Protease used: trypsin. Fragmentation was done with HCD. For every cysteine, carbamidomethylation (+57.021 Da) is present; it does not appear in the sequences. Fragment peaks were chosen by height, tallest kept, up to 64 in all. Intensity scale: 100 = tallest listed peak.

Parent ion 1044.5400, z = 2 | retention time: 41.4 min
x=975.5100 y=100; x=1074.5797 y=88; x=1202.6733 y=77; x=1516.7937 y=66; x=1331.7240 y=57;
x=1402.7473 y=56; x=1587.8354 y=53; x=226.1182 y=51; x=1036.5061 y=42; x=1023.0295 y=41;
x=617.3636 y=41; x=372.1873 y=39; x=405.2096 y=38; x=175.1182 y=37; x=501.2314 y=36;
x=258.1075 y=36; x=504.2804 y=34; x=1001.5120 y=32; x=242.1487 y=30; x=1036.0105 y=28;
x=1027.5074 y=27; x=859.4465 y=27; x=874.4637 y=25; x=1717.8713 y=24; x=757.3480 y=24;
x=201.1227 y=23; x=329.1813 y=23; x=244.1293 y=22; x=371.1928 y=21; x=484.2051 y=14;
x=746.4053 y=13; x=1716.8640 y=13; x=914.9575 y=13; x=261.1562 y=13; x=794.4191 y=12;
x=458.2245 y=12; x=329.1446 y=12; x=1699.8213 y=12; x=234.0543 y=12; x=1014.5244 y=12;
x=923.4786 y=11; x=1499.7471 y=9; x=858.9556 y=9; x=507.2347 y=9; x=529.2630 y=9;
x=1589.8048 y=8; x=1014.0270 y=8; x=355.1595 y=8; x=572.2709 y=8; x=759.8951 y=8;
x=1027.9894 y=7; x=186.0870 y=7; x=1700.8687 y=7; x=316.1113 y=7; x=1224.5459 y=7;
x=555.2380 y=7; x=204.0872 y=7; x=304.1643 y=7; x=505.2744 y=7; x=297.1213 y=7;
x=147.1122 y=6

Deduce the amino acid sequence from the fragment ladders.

At charge 2+, a precursor m/z of 1044.5400 gives a neutral mass of 2087.065 Da.

y-ion ladder, read starting at the C-terminus, from H2O plus a proton (19.018):
y1 175.1182: +156.1004 = R
y2 304.1643: +129.0461 = E
y3 405.2096: +101.0453 = T
y4 504.2804: +99.0708 = V
y5 617.3636: +113.0832 = L/I
y6 746.4053: +129.0417 = E
y7 874.4637: +128.0584 = Q
y8 975.5100: +101.0463 = T
y9 1074.5797: +99.0697 = V
y10 1202.6733: +128.0936 = K
y11 1331.7240: +129.0507 = E
y12 1402.7473: +71.0233 = A
y13 1516.7937: +114.0464 = N
y14 1587.8354: +71.0417 = A
y15 1716.8640: +129.0286 = E
How far from the last y ion to MH+? 371.21 = a gap that this step does not resolve

b series, N-terminal residue first, counted from a proton (1.007):
b2 244.1293: +243.1220 = a gap, perhaps D + K, or R + S
b3 372.1873: +128.0580 = Q
b4 501.2314: +129.0441 = E
b5 572.2709: +71.0395 = A
b7 757.3480: +185.0771 = a gap, perhaps A + N, or G + Q

What the steps support is [gap 243.1220]QEANAEKVTQELVTER; they leave the rest open. L = Leu or Ile.

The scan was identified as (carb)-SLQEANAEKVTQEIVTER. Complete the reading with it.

(carb)-SL weighs 243.122, for the gap of 243.1220.
Peptide mass: 2087.049 Da (calculated).

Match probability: 90%
Identified fragments: 975.5100 y8, 1074.5797 y9, 1202.6733 y10, 1516.7937 y13, 1331.7240 y11, 1402.7473 y12, 1587.8354 y14, 226.1182 b2-H2O, 1036.5061 precursor-NH3²⁺ iso1, 617.3636 y5, 372.1873 b3, 405.2096 y3, 175.1182 y1, 501.2314 b4, 258.1075 internal QE, 504.2804 y4, 242.1487 internal LQ, 1036.0105 precursor-NH3²⁺, 874.4637 y7, 1717.8713 y15 iso1, 757.3480 b7, 201.1227 internal VT, 329.1813 internal AEK, 244.1293 b2, 371.1928 internal LQE, 484.2051 b4-NH3, 746.4053 y6, 1716.8640 y15, 794.4191 y14²⁺, 458.2245 internal VTQE, 329.1446 internal QEA, 355.1595 b3-NH3, 572.2709 b5, 186.0870 internal AN, 555.2380 b5-NH3, 304.1643 y2